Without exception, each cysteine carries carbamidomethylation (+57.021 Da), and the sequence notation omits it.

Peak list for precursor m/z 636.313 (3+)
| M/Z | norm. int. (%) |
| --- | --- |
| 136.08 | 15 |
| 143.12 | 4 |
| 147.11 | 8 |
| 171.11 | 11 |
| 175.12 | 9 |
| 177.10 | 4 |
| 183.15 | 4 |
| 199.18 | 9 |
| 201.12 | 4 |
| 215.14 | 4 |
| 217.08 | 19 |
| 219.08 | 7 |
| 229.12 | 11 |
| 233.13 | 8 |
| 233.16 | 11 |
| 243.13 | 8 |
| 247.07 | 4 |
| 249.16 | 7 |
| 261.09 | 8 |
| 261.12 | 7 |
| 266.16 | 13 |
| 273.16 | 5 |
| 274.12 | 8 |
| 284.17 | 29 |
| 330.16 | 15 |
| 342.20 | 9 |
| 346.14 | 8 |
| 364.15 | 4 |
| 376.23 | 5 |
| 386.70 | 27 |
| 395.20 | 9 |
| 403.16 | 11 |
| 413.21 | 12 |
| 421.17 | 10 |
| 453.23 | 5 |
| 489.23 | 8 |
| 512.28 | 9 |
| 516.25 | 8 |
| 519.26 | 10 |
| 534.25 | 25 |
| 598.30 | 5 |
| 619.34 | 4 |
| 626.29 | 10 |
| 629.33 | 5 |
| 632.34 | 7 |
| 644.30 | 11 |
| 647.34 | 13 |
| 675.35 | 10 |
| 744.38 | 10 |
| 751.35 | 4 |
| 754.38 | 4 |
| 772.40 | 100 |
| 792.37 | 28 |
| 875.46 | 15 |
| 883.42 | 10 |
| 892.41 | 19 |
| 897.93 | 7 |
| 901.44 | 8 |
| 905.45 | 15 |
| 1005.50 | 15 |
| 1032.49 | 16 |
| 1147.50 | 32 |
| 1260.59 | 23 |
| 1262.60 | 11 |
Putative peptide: IGFSEILDMEPYVEHK
Confidence: 0.99
PTMs: none
Formula: C87H131N19O27S
Monoisotopic mass: 1905.9183 Da
Cleavages seen: 12 of 15
Protein: Ubiquitin carboxyl-terminal hydrolase 48 (USP48, Q86UV5)
Taxon: Homo sapiens
Neutral mass: 1905.917 Da
Ions assigned: 136.08 imm Y, 143.12 a2, 147.11 y1, 171.11 b2, 201.12 LD-CO internal, 215.14 EI-CO internal, 217.08 SE internal, 219.08 DM-CO internal, 229.12 LD internal, 233.13 PY-CO internal, 243.13 EI internal, 247.07 DM internal, 261.09 ME internal, 261.12 PY internal, 266.16 y2-H2O, 284.17 y2, 330.16 SEI internal, 342.20 ILD internal, 346.14 FSE-H2O internal, 364.15 FSE internal, 386.70 y6++, 395.20 y3-H2O, 413.21 y3, 421.17 GFSE internal, 489.23 EPYV internal, 512.28 y4, 516.25 b5-H2O, 534.25 b5, 619.34 a6, 626.29 PYVEH internal, 629.33 b6-H2O, 647.34 b6, 675.35 y5, 754.38 y6-H2O, 772.40 y6, 875.46 b8, 883.42 y7-H2O, 901.44 y7, 1032.49 y8, 1147.50 y9, 1260.59 y10

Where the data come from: Source organism: Homo sapiens. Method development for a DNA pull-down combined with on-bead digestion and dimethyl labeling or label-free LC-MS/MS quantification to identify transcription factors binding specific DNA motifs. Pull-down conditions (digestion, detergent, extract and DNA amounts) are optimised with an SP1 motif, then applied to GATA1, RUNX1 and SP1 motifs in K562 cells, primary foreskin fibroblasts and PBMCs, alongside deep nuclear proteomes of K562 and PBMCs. Sample details: strain: K562; treatment: none (nuclear proteome); extract: nuclear extract, FASP digest; method: label-free, SAX fractionation; fraction: SAX pH 3. The technique used to fragment the peptides was HCD.